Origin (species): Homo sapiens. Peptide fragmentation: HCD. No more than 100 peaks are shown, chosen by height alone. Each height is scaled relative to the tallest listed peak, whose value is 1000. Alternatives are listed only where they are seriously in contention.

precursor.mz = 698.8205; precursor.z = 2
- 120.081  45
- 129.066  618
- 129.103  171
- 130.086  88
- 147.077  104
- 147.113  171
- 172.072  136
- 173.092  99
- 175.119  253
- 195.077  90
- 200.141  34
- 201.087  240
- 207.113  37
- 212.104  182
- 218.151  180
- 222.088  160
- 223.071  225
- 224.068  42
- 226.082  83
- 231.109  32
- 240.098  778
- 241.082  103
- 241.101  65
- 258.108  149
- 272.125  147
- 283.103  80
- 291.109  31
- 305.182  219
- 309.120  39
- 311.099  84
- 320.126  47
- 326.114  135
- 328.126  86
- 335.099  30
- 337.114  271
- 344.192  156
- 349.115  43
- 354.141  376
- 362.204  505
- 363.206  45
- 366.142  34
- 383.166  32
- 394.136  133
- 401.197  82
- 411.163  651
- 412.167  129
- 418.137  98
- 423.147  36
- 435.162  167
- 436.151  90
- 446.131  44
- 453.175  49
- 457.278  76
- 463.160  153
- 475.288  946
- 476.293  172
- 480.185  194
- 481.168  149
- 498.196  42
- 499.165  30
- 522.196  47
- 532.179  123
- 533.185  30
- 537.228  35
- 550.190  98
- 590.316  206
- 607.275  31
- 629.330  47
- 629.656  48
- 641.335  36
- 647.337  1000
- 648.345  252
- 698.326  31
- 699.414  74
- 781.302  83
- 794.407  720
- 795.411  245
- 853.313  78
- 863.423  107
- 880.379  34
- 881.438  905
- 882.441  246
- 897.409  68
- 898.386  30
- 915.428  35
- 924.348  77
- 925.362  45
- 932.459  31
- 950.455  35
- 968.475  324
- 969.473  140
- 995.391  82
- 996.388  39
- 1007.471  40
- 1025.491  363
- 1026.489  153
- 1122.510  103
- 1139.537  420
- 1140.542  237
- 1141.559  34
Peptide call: Q[+0.9840]QNGSSFGDLGSAK
Assignment confidence: 0.99
Modified residues: deamidation on Q1
Calculated monoisotopic mass: 1395.6266 Da
Explained intensity: 66%
Bond coverage: 12 of 13
Protein match: Arf-GAP domain and FG repeat-containing protein 2 (AGFG2, O95081)
Residues: 431-444
Taxon: Homo sapiens
Order not shown by the fragments: Q1-Q2
Ions assigned:
- 120.081: imm F
- 129.103: y1-H2O
- 130.086: y1-NH3
- 147.113: y1
- 172.072: internal NG
- 200.141: y2-H2O
- 218.151: y2
- 240.098: b2-H2O
- 241.082: b2-NH3
- 241.101: b2-H2O iso1
- 258.108: b2
- 305.182: y3
- 320.126: internal FGD
- 344.192: y4-H2O
- 354.141: b3-H2O
- 362.204: y4
- 363.206: y4 iso1
- 411.163: b4-H2O
- 412.167: b4-H2O iso1
- 457.278: y5-H2O
- 475.288: y5
- 476.293: y5 iso1
- 498.196: b5-H2O
- 590.316: y6
- 629.330: y7-H2O
- 647.337: y7
- 648.345: y7 iso1
- 794.407: y8
- 795.411: y8 iso1
- 863.423: y9-H2O
- 881.438: y9
- 882.441: y9 iso1
- 950.455: y10-H2O
- 968.475: y10
- 969.473: y10 iso1
- 1025.491: y11
- 1026.489: y11 iso1
- 1122.510: y12-NH3
- 1139.537: y12
- 1140.542: y12 iso1